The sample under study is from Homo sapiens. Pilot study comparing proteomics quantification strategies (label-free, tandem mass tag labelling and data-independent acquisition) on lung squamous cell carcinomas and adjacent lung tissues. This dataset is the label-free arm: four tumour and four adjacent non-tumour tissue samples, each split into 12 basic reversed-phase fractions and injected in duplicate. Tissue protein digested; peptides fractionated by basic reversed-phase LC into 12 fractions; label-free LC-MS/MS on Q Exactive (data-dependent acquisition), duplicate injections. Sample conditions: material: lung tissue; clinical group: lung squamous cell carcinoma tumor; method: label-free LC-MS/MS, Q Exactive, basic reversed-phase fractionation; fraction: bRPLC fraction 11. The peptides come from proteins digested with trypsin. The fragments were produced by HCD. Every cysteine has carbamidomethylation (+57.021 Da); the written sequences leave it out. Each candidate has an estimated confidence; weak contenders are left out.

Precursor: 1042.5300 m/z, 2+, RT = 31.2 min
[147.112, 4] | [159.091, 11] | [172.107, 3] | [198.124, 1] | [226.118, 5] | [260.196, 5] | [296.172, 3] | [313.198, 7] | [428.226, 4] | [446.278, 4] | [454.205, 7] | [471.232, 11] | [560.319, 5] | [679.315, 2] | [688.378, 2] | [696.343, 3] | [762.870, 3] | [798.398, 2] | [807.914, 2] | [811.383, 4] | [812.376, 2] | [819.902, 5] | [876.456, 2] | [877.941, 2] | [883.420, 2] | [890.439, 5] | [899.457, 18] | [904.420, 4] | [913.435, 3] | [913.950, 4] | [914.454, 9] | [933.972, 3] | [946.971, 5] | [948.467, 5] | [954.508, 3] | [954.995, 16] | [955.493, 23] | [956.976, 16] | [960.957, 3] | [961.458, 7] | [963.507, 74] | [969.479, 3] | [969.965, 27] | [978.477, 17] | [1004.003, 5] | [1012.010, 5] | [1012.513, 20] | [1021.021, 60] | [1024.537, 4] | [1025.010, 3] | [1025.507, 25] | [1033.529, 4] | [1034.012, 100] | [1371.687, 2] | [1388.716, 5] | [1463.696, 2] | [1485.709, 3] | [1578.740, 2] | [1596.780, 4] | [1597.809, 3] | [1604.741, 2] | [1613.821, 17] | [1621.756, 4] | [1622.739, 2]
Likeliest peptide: [+43.0058]-DVGRPQPGRENFQNWLK
Certainty: confident, 99%
Chemical formula: C91H138N30O27
Monoisotopic mass: 2083.0348 Da
Precursor mass error: +5.1 ppm
Share of listed intensity explained: 57%
Bond coverage: 8 of 16
Neutral mass: 2083.045 Da
Labelled peaks:
p-NH3++: 1034.012
y16++: 963.507
y16-NH3++ iso1: 955.493
y13: 1613.821
y16-NH3++: 954.995
b4: 471.232
imm. W: 159.091
b4-NH3: 454.205
int. VGR: 313.198
b16-NH3++ iso1: 961.458
y4: 560.319
b14++: 819.902
y2: 260.196
y11: 1388.716
int. PQ: 226.118
y1: 147.112
b14-NH3: 1621.756
b15-NH3++: 904.420
y13-NH3: 1596.780
b14-NH3++: 811.383
y3: 446.278
p-H2O++: 1033.529
b16++: 969.479
b6: 696.343
b16-NH3++: 960.957
y16-H2O++: 954.508
b13++: 762.870
y14-H2O++: 876.456
y13-H2O++: 798.398
b6-NH3: 679.315
y5: 688.378
y11-NH3: 1371.687
int. PQ-CO: 198.124